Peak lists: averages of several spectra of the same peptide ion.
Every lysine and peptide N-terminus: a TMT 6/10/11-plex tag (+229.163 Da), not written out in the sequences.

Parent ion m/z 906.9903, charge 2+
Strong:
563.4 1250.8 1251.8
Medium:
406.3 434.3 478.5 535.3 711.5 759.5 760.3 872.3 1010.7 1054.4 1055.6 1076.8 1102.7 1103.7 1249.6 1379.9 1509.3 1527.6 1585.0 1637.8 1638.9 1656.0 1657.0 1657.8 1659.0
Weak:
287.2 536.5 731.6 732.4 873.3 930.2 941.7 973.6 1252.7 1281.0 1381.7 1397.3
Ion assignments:
- y(10), 1250.8
- b(3), 563.4
- y(10) iso1, 1251.8
- b(5), 759.5
- y(5), 711.5
- a(2), 406.3
- b(2), 434.3
- b(8), 1102.7
- a(3), 535.3
- y(11), 1379.9
- b(6), 872.3
- y(8), 1054.4
- b(9), 1249.6
- b(12), 1638.9
- b(5) iso1, 760.3
- b(8) iso1, 1103.7
- y(7), 941.7
- b(7), 973.6
- a(5), 731.6
- b(6) iso1, 873.3
Candidates:
1. GFEPVLTEFFLER, probability 0.99
Theoretical neutral mass: 1811.9661 Da | Explained intensity: 70% | Backbone bonds with an ion: 8 of 12 | Stretches of unproven order: G1-F2, P4-V5, F10-E12

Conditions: Source species: Zea mays. How were the ions fragmented? By CID. Fragment tolerance: 0.5 m/z.